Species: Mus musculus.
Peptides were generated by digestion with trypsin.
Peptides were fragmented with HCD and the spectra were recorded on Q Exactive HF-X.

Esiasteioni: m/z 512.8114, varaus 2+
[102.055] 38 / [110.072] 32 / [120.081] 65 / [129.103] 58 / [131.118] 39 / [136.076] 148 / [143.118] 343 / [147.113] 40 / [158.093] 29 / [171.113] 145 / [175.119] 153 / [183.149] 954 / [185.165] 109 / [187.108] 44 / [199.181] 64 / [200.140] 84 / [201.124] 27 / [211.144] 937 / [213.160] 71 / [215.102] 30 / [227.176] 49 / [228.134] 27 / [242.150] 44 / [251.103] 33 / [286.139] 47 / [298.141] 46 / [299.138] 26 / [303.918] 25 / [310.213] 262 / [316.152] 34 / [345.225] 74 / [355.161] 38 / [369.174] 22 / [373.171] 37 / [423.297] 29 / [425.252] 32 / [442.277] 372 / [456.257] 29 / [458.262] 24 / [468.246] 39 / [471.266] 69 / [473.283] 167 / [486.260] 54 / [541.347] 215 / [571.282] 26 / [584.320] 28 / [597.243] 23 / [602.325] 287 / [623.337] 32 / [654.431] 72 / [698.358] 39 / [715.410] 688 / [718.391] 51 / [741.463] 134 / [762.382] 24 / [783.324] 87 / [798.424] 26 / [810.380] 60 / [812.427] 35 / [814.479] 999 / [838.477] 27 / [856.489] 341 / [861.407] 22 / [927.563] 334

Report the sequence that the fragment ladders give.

The precursor has m/z 512.8114 and charge 2+, which gives a neutral mass of 1023.608 Da.

y series, C-terminal end first, starting from the mass of water plus a proton (19.018):
y1 175.119: +156.101 = R
y3 345.225: +170.106 = a gap (could be A + V, or G + L/I, in either order)
y4 473.283: +128.058 = Q
y5 602.325: +129.042 = E
y6 715.410: +113.085 = L/I
y7 814.479: +99.069 = V
y8 927.563: +113.084 = L/I
Whole peptide (MH+) minus the last y ion: 97.05 = P

Reading the b ions from the N-terminus, with a proton (1.007) as the start:
b2 211.144: +210.137 = a gap (could be L/I + P, in either order)
b3 310.213: +99.069 = V
b4 423.297: +113.084 = L/I

Combined: PLVLEQ<170.106>R. These steps give only the mass of each gap. Read L as L or I.

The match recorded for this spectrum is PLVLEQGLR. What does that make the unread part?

GL accounts for the 170.106 gap (calc. 170.106).
Calculated mass 1023.608 Da; observed 1023.608 Da.

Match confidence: 99%
Peak assignments: immonium E = 102.055, internal GL-CO = 143.118, y1-NH3+ = 158.093, internal GL = 171.113, y1+ = 175.119, a2+ = 183.149, internal LV-CO = 185.165, b2+ = 211.144, internal LV = 213.160, b3+ = 310.213, y3+ = 345.225, b4+ = 423.297, y4-NH3+ = 456.257, y4+ = 473.283, y5-H2O+ = 584.320, y5+ = 602.325, y6+ = 715.410, y7+ = 814.479, y8+ = 927.563